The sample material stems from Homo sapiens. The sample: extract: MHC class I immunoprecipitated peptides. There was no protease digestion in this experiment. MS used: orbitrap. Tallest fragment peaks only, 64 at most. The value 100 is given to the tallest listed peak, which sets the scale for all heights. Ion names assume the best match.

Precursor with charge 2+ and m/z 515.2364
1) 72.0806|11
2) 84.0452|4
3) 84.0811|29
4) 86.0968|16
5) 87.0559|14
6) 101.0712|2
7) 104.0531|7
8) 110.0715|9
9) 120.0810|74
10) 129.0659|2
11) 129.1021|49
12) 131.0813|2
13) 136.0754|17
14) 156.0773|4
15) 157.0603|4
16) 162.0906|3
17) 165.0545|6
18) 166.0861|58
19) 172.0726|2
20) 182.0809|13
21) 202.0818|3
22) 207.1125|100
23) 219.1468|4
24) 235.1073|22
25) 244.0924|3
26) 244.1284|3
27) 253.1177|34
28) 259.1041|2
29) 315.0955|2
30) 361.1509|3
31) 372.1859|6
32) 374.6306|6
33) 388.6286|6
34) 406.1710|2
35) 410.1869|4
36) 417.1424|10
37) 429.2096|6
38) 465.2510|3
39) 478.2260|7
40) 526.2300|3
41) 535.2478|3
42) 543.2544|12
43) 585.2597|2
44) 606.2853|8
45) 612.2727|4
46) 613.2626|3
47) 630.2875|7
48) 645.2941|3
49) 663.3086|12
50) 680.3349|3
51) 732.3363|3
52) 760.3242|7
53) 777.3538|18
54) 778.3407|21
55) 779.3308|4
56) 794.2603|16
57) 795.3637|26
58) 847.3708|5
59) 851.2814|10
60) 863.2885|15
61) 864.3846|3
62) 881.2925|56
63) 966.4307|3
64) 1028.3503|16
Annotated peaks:
y1+ +F	166.0861
y2+ +S	253.1177
y8+	795.3637
b2+ +SF	235.1073
b4+ +KD	478.2260
b5+ +G	535.2478
b6+ +A	606.2853
b7+ +G	663.3086
b8+ +N	777.3538
b9+ +S	864.3846
y4-H2O+	406.1710
y8-NH3+	778.3407
b7-H2O+	645.2941
b8-NH3+	760.3242
a2+	207.1125
int GA-CO	101.0712
int GA	129.0659
int GN	172.0726
int NS	202.0818
int DGA	244.0924
int KD	244.1284
int GNS	259.1041
int KDGA	372.1859
imm K-NH3	84.0811
imm N	87.0559
imm F	120.0810
Proposed sequence: SFKDGAGNSF 99%
Chemical formula: C45H64N12O16
Monoisotopic mass: 1028.4563 Da
Error: +1.9 ppm
Matched intensity: 57%